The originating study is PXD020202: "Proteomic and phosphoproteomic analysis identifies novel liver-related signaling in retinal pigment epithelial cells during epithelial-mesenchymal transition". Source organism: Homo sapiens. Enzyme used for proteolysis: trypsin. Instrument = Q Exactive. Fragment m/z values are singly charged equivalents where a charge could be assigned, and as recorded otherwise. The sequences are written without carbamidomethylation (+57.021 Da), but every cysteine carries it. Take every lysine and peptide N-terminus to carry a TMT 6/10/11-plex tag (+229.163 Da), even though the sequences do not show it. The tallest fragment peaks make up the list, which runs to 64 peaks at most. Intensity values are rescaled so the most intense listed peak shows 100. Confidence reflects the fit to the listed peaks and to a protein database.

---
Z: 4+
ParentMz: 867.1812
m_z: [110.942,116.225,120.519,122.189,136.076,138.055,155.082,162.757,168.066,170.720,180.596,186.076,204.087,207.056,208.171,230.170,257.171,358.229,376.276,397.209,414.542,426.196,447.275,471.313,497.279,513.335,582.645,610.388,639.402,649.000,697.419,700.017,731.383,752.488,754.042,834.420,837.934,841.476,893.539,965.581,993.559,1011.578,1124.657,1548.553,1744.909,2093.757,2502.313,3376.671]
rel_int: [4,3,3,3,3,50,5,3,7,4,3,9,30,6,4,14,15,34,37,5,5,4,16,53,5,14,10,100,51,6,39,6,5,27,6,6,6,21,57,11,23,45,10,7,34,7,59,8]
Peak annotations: 376.276 (y1 +K) | 513.335 (y2 +H) | 257.171 (y2++) | 610.388 (y3 +P) | 697.419 (y4 +S) | 893.539 (y6 +PV) | 447.275 (y6++) | 1744.909 (y14) | 358.229 (b1 +Q) | 471.313 (b2 +L) | 639.402 (b4 +PA) | 752.488 (b5 +L) | 1124.657 (b9) | 731.383 (y11-H2O++) | 993.559 (b8-H2O) | 155.082 (int. GP) | 397.209 (int. PALD) | 426.196 (int. PAQE) | 230.170 (whole tag)
Best hit: QLPALDGSLM[+15.9949]GPES[+79.9663]PPAQEEEAPVSPHK (0.90)
Chemical formula: C142[13C]8H240N35[15N]2O52PS | Source protein: Protein KRI1 homolog (KRI1, Q8N9T8) | Protein's organism: Homo sapiens | Precursor neutral mass: 3464.696 Da | Residues whose order the peaks leave open: P3-A4, D6-L9, M10-S14, P15-A22, P23-V24